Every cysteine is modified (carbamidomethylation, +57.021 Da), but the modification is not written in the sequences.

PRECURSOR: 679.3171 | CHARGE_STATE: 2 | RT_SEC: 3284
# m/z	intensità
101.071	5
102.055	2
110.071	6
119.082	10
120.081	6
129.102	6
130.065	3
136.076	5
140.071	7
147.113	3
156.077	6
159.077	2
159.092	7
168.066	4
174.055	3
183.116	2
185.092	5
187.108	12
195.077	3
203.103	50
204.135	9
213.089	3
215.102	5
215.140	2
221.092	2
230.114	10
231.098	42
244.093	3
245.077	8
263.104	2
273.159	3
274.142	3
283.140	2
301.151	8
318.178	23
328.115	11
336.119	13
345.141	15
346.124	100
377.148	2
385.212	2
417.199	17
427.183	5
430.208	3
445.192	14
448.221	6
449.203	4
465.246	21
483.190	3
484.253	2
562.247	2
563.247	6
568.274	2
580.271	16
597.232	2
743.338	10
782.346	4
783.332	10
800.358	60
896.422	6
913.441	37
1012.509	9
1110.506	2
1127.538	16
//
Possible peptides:
1. TQ[+0.9840]DVIGYDFNGK [0.99]
Modifications: deamidation on Q2; Explained intensity: 83%; Bond coverage: 10 of 11; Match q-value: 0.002; Measured neutral mass: 1356.620 Da; Order not shown by the fragments: T1-Q2
What each peak is: 120.081 (Imm-F); 129.102 (y1-H2O); 136.076 (Imm-Y); 147.113 (y1); 187.108 (y2-NH3); 203.103 (a2); 204.135 (y2); 213.089 (b2-H2O); 215.102 (internal DV); 221.092 (internal GY); 231.098 (b2); 245.077 (internal Q[+0.9840]D); 263.104 (internal DF); 301.151 (y3-NH3); 318.178 (y3); 328.115 (b3-H2O); 336.119 (internal GYD); 346.124 (b3); 377.148 (internal DFN); 417.199 (a4); 427.183 (b4-H2O); 445.192 (b4); 448.221 (y4-NH3); 449.203 (internal IGYD); 465.246 (y4); 483.190 (internal GYDF); 563.247 (y5-NH3); 580.271 (y5); 743.338 (y6); 782.346 (y7-H2O); 783.332 (y7-NH3); 800.358 (y7); 896.422 (y8-NH3); 913.441 (y8); 1012.509 (y9); 1110.506 (y10-NH3); 1127.538 (y10)

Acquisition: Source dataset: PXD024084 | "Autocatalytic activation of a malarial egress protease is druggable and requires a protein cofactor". In terms of species, the sample is from Plasmodium falciparum 3D7. The study examines how the malaria parasite egress protease SERA6 is activated at egress. Internally HA-tagged SERA6 (SERA6-mTAP) was immunoprecipitated from schizonts sampled over the course of egress. Coomassie-stained gel bands were analysed by peptide mapping to define the processed SERA6 species and co-purifying proteins. Recorded for this sample: material: schizonts (in human erythrocytes); extract: anti-HA immunoprecipitate, SDS-PAGE gel band; fraction: gel band B. The protease here was trypsin. MS/MS on Orbitrap Fusion Lumos, fragmentation by HCD.